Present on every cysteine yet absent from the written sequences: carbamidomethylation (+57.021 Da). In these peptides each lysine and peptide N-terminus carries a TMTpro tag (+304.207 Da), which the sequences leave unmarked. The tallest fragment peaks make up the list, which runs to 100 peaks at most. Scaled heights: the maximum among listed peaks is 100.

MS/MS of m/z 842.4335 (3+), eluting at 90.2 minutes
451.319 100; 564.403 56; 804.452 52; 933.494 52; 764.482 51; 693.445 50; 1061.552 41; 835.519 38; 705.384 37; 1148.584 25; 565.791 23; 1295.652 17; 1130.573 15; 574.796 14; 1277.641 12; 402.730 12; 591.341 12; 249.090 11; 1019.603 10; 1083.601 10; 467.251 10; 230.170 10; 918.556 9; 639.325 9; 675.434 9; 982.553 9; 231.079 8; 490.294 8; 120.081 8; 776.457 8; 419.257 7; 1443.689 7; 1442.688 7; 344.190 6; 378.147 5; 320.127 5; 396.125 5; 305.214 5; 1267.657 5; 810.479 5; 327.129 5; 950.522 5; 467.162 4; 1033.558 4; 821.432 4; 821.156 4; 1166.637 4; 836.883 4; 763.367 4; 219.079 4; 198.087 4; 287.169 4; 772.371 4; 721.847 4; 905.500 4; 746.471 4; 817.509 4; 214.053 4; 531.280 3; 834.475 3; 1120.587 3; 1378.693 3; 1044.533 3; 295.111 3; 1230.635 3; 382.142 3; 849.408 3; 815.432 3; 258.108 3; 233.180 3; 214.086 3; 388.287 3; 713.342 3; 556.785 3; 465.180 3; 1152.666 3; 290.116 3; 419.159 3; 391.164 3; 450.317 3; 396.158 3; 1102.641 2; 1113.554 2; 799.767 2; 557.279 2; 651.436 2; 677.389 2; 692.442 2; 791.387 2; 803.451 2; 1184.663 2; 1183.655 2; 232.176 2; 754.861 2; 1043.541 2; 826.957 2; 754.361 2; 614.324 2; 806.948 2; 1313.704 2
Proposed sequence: NATNVEQSFM[Oxidation]TM[Oxidation]AAEIK
Confidence in the match: 99%
Molecular formula: C95[13C]14H179N23[15N]4O36S2
Theoretical neutral mass: 2524.2799 Da
Mass error: -0.5 ppm
Bonds covered: 16 of 16
Neutral mass: 2524.279 Da
Fragment ions: 451.319 [y1] | 564.403 [y2] | 693.445 [y3] | 764.482 [y4] | 835.519 [y5] | 982.553 [y6] | 1083.601 [y7] | 1230.635 [y8] | 419.257 [b1] | 490.294 [b2] | 591.341 [b3] | 705.384 [b4] | 804.452 [b5] | 933.494 [b6] | 1061.552 [b7] | 1148.584 [b8] | 1295.652 [b9] | 1442.688 [b10] | 675.434 [y3-H2O] | 746.471 [y4-H2O] | 817.509 [y5-H2O] | 918.556 [y6-CH4SO] | 1019.603 [y7-CH4SO] | 1166.637 [y8-CH4SO] | 1313.704 [y9-CH4SO] | 1043.541 [b7-H2O] | 1044.533 [b7-NH3] | 1130.573 [b8-H2O] | 1277.641 [b9-H2O] | 1378.693 [b10-CH4SO] | 677.389 [a4] | 776.457 [a5] | 905.500 [a6] | 1033.558 [a7] | 1120.587 [a8] | 1267.657 [a9] | 219.079 [internal M[Oxidation]A] | 231.079 [internal M[Oxidation]T-H2O] | 249.090 [internal M[Oxidation]T] | 258.108 [internal EQ] | 290.116 [internal M[Oxidation]AA] | 295.111 [internal FM[Oxidation]] | 320.127 [internal TM[Oxidation]A] | 378.147 [internal FM[Oxidation]T-H2O] | 382.142 [internal SFM[Oxidation]] | 391.164 [internal TM[Oxidation]AA] | 396.125 [internal M[Oxidation]TM[Oxidation]] | 396.158 [internal FM[Oxidation]T] | 419.159 [internal M[Oxidation]AAE] | 467.162 [internal M[Oxidation]TM[Oxidation]A] | 120.081 [imm(F)] | 305.214 [intact tag] | 1443.689 [b10 iso1]

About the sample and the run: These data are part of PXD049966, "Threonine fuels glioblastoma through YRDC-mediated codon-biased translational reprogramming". Organism(s): Homo sapiens. Conditions of this sample: strain: GSC456; material: glioblastoma stem cells; health: glioblastoma; fraction: 04. Protein digestion was performed with trypsin. The measurements used Orbitrap Fusion Lumos as the mass spectrometer and HCD for fragmentation.